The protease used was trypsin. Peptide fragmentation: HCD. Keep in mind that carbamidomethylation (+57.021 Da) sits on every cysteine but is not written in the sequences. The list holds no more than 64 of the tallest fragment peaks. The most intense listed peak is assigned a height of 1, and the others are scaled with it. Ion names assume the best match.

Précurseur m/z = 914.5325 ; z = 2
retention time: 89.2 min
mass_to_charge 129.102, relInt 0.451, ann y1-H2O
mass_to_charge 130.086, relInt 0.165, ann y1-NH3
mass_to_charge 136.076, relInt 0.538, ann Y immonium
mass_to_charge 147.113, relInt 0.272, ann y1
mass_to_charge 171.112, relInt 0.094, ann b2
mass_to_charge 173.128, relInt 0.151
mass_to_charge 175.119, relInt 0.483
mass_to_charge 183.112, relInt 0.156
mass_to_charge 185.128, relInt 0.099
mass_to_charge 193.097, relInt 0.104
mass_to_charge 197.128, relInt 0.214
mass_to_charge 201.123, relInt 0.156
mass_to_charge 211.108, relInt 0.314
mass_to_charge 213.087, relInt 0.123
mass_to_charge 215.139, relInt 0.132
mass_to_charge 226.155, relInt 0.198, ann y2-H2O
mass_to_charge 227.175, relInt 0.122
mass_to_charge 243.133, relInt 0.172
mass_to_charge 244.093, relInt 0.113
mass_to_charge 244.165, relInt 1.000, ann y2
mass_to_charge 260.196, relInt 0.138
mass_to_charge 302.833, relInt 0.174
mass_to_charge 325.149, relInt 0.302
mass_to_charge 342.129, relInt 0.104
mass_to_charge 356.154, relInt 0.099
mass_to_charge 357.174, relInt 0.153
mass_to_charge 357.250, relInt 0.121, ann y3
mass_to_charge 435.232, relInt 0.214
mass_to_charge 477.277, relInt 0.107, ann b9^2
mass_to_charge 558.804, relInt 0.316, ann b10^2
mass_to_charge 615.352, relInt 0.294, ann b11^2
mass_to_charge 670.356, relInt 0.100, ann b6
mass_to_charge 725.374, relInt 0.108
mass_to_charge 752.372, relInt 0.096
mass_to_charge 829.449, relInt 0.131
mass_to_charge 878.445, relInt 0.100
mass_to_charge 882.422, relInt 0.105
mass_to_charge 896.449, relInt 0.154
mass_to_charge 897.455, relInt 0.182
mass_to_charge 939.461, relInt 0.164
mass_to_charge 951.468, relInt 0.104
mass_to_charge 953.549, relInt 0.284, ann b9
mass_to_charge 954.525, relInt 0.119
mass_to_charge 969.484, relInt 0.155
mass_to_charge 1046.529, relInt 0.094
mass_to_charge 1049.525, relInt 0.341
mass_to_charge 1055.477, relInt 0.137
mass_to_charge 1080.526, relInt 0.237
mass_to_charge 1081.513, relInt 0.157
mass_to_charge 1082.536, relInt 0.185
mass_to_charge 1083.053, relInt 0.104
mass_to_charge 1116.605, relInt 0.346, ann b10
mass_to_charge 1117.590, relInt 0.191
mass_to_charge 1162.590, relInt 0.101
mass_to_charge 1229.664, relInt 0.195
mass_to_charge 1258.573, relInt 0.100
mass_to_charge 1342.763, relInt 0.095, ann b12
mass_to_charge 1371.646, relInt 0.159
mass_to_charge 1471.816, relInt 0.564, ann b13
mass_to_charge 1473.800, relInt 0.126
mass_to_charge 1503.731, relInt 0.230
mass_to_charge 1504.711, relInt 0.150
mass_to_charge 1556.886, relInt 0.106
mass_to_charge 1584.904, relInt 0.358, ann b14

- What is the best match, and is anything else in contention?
  GLVREDAVLYLLEIPK
Estimated confidence: 0.99
Other contenders: n/a

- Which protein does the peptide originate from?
  Tight junction protein 2 (Tjp2, Q9Z0U1), residues 545 to 560.

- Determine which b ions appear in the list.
  b2, b6, b9, b10, b11, b12, b13 and b14.

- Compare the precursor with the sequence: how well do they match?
  With a calculated m/z of 914.5326, the error comes to -0.1 ppm.